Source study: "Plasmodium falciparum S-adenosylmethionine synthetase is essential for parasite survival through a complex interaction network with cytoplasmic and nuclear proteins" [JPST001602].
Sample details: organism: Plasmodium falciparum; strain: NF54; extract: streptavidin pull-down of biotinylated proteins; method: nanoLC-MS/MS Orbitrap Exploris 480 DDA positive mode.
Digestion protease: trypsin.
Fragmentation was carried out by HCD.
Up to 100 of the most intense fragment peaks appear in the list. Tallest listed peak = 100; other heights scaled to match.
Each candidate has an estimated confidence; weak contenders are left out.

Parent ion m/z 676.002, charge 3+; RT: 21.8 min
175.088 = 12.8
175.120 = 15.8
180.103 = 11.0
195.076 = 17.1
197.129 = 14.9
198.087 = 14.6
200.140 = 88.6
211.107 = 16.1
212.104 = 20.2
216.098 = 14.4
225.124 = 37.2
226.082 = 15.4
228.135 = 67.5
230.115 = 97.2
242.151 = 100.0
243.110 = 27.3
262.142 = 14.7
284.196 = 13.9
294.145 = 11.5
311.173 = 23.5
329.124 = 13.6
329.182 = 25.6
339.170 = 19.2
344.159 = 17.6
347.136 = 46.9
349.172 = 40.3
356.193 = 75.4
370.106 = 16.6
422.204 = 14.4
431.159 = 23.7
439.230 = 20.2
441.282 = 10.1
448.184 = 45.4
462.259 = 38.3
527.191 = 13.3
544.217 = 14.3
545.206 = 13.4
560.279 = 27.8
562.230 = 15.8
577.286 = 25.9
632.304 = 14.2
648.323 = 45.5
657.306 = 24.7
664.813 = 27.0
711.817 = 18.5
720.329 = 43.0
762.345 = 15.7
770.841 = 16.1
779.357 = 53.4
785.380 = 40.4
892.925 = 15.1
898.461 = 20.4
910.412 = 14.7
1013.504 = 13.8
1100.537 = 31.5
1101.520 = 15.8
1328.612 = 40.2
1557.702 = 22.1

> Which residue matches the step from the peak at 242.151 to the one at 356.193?
Difference 114.042, in line with asparagine (N) (residue mass 114.043).

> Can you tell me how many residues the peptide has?
Length: 18 residues.

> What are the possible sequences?
IQNITQNNSDLHADISDK, 99%

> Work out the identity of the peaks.
mz,ion
242.15,b2
230.12,int TQ
200.14,int NI-CO
356.19,b3
228.14,int NI
779.36,y14^2+
648.32,y6
720.33,y13-NH3^2+
785.38,y7
349.17,y3
1328.61,y12
462.26,y4
225.12,b2-NH3
1100.54,y10
243.11,int QN
664.81,y12^2+
577.29,y5
329.18,int NIT
311.17,int NIT-H2O
1557.70,y14
898.46,y8
212.10,int TQ-H2O
339.17,b3-NH3
344.16,int TQN
770.84,y14-NH3^2+
892.93,y16^2+
262.14,y2
1013.50,b9
175.09,y3^2+